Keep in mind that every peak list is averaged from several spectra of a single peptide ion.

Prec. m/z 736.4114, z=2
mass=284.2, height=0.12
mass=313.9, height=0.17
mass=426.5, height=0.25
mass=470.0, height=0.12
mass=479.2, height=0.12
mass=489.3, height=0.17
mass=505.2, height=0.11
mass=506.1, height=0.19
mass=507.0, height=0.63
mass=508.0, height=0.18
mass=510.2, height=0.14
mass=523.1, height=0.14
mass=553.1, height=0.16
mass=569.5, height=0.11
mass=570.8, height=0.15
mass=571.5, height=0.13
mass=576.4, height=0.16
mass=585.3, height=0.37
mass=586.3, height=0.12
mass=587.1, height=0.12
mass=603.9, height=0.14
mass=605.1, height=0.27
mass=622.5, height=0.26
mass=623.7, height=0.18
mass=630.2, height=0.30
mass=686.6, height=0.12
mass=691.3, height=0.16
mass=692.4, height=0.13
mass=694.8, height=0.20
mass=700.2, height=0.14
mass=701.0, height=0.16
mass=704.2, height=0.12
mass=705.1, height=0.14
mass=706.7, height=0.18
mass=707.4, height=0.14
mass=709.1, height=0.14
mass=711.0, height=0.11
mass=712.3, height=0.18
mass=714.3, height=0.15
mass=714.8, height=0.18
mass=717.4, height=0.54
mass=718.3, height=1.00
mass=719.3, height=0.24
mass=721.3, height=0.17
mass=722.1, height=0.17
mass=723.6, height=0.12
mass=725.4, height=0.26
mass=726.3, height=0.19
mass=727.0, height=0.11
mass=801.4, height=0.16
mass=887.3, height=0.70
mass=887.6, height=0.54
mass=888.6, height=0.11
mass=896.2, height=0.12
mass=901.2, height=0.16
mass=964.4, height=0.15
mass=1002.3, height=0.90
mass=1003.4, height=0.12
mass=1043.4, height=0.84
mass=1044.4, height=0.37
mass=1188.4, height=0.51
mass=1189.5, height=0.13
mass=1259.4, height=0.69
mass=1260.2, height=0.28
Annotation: 505.2 -> y5, 887.3 -> y9, 1002.3 -> y10, 1188.4 -> y11, 1259.4 -> y12, 630.2 -> y12^2+, 284.2 -> b3, 470.0 -> b4, 585.3 -> b5, 896.2 -> b8, 586.3 -> b5 M+1, 1003.4 -> y10 M+1, 1189.5 -> y11 M+1
Best candidate: VIAWDPTIALTGSK (0.99)
Monoisotopic mass: 1470.8082 Da
Share of listed intensity explained: 28%
Bonds covered: 6 of 13
From protein: Uncharacterized membrane protein C3H7.05c (SPBC3H7.05c, O74380)
Protein positions: 259-272
Species: Schizosaccharomyces pombe
Order taken from the database: V1-I2, P6-I8, L10-K14

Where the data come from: Sample from Schizosaccharomyces pombe. For these spectra the fragmentation method was CID. Fragment masses are of low resolution, good to about 0.5 m/z.